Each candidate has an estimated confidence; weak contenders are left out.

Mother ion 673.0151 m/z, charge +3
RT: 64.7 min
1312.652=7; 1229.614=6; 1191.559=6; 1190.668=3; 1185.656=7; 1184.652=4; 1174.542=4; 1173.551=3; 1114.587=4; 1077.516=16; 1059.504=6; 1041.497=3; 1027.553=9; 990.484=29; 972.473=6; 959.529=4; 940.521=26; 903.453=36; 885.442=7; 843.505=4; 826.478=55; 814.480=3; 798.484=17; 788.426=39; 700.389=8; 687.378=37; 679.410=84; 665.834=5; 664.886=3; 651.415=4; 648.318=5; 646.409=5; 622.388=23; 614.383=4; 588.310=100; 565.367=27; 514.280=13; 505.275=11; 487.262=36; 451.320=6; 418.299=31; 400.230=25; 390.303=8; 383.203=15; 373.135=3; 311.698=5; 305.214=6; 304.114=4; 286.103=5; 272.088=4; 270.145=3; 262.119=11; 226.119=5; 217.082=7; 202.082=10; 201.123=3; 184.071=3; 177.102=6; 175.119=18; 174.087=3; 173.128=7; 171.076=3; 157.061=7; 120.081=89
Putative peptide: [TMTpro]-LFGGFNSSDTVTSPQR (confident)
Modified residues: a TMTpro tag on the N-terminus; Formula: C82[13C]7H138N22[15N]2O29; Protein: Proto-oncogene tyrosine-protein kinase Src (Src, P05480); Observed mass: 2016.023 Da
Assignments: F immonium = 120.08, TV-CO internal = 173.13, NS-CO internal = 174.09, y1 = 175.12, NS-H2O internal = 184.07, TV internal = 201.12, NS internal = 202.08, DT internal = 217.08, PQ internal = 226.12, FN internal = 262.12, SDT-H2O internal = 286.10, SDT internal = 304.11, intact tag = 305.21, y3-NH3 = 383.20, a1 = 390.30, y3 = 400.23, b1 = 418.30, y4 = 487.26, b2 = 565.37, y5 = 588.31, b3 = 622.39, a4 = 651.42, b4 = 679.41, y6 = 687.38, y7 = 788.43, a5 = 798.48, b5 = 826.48, y8-H2O = 885.44, y8 = 903.45, b6 = 940.52, y9-H2O = 972.47, y9 = 990.48, b7 = 1027.55, y10-H2O = 1059.50, y10 = 1077.52, b8 = 1114.59, y11-H2O = 1173.55, y11-NH3 = 1174.54, y11 = 1191.56, b9 = 1229.61, b10-H2O = 1312.65

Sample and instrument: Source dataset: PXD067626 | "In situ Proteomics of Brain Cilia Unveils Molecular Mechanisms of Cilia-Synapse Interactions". Sample from Mus musculus. The sample: extract: streptavidin-enriched biotinylated proteins; fraction: fraction 9. The proteins were cleaved with trypsin. The fragmentation method was HCD.